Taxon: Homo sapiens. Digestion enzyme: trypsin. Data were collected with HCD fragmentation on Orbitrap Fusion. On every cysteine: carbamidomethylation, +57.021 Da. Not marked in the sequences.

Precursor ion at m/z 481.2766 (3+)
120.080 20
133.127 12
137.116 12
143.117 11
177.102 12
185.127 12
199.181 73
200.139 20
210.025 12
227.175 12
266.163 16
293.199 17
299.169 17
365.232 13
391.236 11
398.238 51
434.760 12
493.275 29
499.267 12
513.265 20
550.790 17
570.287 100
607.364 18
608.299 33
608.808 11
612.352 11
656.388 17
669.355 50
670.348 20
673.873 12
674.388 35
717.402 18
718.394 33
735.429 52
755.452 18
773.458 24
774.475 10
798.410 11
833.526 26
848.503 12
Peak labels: y1 +R[Label:13C(6)15N(4)] at 185.127, y3 +GG at 299.169, y4 +V at 398.238, y5 +D at 513.265, y6 +G at 570.287, y7 +V at 669.355, b7 at 773.458, b6-H2O at 656.388, b7-H2O at 755.452
Candidates: {"EK[Label:13C(6)15N(2)]PPITVVGDVGGR[Label:13C(6)15N(4)]": "high, 99%"}
Mods: a heavy SILAC label on K2 and a heavy SILAC label on R14
Elemental formula: C50[13C]12H106N12[15N]6O20
Calculated mass: 1440.8055 Da
Precursor error: +1.7 ppm
Matched intensity: 33%
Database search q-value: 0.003
Neutral mass: 1440.808 Da